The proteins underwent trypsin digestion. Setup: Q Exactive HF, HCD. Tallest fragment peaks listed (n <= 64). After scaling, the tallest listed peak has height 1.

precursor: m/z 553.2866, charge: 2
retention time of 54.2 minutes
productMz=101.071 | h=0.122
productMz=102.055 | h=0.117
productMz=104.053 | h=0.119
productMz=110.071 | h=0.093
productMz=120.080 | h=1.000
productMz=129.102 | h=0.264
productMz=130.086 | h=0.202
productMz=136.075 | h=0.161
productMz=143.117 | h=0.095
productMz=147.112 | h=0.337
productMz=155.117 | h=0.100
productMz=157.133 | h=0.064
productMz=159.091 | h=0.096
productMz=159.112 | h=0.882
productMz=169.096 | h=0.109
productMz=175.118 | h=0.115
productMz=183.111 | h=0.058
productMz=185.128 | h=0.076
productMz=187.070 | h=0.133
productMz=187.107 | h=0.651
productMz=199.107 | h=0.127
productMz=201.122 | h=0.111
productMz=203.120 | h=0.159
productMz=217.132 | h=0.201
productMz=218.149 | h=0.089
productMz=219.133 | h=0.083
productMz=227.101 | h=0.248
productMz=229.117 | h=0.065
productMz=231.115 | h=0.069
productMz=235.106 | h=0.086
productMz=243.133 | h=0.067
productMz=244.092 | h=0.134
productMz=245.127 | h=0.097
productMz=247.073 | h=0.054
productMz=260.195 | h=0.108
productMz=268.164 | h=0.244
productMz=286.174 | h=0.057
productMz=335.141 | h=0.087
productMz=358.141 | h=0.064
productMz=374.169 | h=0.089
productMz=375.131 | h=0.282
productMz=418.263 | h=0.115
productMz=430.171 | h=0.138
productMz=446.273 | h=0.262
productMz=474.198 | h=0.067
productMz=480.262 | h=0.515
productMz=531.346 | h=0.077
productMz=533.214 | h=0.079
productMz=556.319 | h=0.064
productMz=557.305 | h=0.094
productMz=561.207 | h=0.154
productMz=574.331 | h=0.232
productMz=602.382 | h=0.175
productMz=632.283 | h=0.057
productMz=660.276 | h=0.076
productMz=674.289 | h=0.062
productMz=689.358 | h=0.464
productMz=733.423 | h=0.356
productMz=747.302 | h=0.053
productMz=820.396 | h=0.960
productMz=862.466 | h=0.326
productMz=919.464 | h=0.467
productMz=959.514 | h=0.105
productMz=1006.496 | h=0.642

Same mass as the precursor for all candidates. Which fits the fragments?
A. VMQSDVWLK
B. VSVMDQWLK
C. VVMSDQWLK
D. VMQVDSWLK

Choice B, VSVMDQWLK. The counts of b and y ions that match are 5 for A, 10 for B, 6 for C and 5 for D.

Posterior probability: 99%
Annotated peaks: {"imm(Q)": 101.07, "imm(M)": 104.05, "y1-H2O": 129.10, "y1-NH3": 130.09, "y1": 147.11, "imm(W)": 159.09, "a2": 159.11, "b2-H2O": 169.10, "b2": 187.11, "int(VM-CO)": 203.12, "int(VM)": 231.12, "int(DQ)": 244.09, "int(MD)": 247.07, "y2": 260.20, "b3-H2O": 268.16, "b3": 286.17, "int(MDQ)": 375.13, "int(DQW)": 430.17, "y3": 446.27, "int(VMDQ)": 474.20, "y4-H2O": 556.32, "y4-NH3": 557.31, "int(MDQW)": 561.21, "y4": 574.33, "y5": 689.36, "y6": 820.40, "y7": 919.46, "y8": 1006.50}